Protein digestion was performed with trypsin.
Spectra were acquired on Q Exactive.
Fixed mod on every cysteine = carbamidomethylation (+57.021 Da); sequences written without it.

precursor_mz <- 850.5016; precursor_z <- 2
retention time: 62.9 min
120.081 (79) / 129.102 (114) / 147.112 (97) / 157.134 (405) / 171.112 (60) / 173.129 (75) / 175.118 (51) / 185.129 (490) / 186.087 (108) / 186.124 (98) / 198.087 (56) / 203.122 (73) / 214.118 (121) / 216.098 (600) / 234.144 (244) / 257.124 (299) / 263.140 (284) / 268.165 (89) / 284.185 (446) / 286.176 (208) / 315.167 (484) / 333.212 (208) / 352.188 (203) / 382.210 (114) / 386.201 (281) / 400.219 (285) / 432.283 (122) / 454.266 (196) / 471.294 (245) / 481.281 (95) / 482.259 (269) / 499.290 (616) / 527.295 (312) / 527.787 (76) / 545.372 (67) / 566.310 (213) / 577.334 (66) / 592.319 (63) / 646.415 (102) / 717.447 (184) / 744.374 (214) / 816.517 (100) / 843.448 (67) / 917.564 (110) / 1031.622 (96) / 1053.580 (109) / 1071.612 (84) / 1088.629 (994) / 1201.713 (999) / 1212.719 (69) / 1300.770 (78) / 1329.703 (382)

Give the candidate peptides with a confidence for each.
AITNVIGNTVATLVVSK
Conf.: 0.99

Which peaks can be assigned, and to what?
129.102 → y1-H2O
147.112 → y1
157.134 → a2
171.112 → internal IG
185.129 → b2
186.124 → internal NV-CO
198.087 → internal TN-H2O
214.118 → internal NV
216.098 → internal TN
234.144 → y2
268.165 → b3-H2O
286.176 → b3
315.167 → internal TNV
333.212 → y3
382.210 → b4-H2O
386.201 → internal IGNT
400.219 → b4
432.283 → y4
471.294 → a5
481.281 → b5-H2O
482.259 → b5-NH3
499.290 → b5
545.372 → y5
646.415 → y6
717.447 → y7
816.517 → y8
917.564 → y9
1031.622 → y10
1071.612 → y11-NH3
1088.629 → y11
1201.713 → y12
1300.770 → y13